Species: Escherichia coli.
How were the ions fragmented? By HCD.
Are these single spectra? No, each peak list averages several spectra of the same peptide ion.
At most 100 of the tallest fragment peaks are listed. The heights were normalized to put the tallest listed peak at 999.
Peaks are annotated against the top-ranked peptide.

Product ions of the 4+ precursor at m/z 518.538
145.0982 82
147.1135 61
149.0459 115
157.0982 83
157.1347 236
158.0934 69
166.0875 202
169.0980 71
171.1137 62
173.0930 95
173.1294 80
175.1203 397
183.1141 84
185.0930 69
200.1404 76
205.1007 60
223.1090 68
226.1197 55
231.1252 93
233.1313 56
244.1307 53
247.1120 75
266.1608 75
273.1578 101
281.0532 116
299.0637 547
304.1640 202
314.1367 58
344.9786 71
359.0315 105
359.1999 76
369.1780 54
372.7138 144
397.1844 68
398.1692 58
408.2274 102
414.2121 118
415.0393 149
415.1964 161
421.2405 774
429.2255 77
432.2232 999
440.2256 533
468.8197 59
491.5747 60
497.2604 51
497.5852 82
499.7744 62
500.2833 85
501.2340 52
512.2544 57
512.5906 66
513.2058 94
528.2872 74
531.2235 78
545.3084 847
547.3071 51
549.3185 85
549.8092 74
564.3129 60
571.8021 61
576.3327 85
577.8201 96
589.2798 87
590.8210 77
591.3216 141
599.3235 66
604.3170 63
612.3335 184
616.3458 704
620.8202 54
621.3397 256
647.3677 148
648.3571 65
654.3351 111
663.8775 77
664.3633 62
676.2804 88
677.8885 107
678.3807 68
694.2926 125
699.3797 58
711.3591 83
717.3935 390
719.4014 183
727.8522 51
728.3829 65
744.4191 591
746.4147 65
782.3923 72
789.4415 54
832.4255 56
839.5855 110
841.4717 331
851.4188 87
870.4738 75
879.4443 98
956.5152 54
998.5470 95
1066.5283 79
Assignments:
mz,ion
175.12,y1
304.16,y2
432.22,y3
545.31,y4
273.16,y4(2+)
616.35,y5
717.39,y6
359.20,y6(2+)
648.36,y17(3+)
266.16,b2
429.23,b3
870.47,b7
998.55,b8
499.77,b8(2+)
549.32,b9(2+)
577.82,b10(2+)
621.34,b11(2+)
677.89,b12(2+)
547.31,b15(3+)
158.09,y1-NH3
414.21,y3-H2O
415.20,y3-NH3
528.29,y4-NH3
599.32,y5-NH3
699.38,y6-H2O
956.52,y9-H2O
612.33,b11-H2O(2+)
719.40,b13-H2O(2+)
145.10,internal TA-CO
157.10,internal VG
173.09,internal TA
226.12,internal VGS-H2O
244.13,internal VGS
678.38,b12(2+)+i
Leading candidate: KHYKEALQVGSLTAIQER (99%)
Molecular formula: C91H151N27O28
Matched intensity: 44%
Backbone bonds with an ion: 14 of 17
Stretches of unproven order: K4-L7